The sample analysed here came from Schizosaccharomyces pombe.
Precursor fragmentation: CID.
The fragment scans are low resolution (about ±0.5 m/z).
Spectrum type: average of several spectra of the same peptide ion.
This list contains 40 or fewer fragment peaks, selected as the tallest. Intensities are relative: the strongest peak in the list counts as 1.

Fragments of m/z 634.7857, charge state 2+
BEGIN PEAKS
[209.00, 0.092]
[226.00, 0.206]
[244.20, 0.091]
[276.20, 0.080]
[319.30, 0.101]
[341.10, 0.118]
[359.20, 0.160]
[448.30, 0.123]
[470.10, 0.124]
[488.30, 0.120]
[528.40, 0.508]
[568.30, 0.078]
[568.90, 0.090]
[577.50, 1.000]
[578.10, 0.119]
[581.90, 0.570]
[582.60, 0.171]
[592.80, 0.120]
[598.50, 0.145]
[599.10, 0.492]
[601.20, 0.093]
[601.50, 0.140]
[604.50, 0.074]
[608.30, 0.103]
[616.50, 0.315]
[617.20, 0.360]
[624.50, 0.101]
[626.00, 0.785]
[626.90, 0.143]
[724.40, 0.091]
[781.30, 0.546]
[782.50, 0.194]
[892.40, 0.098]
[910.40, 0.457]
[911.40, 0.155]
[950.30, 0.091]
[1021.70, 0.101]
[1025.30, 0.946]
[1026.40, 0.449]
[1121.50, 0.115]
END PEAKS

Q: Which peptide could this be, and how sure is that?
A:
* DKDEGFEEATK (prob. 99%)

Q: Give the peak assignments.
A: 577.50 -> y5 or y10^2+; 1025.30 -> y9; 626.00 -> precursor-18^2+; 781.30 -> y7; 910.40 -> y8; 1026.40 -> y9 isotope; 226.00 -> b2-18; 359.20 -> b3; 911.40 -> y8 isotope; 470.10 -> b4-18; 448.30 -> y4; 488.30 -> b4; 341.10 -> b3-18; 319.30 -> y3; 892.40 -> y8-18; 244.20 -> b2; 724.40 -> y6; 950.30 -> b8; 568.30 -> y10-18^2+

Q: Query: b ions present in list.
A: b2, b3, b4 and b8.

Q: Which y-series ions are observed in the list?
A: y3, y4, y6, y7, y8 and y9.

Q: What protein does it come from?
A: Protein kes1 (kes1, O74178), residues 363 to 373.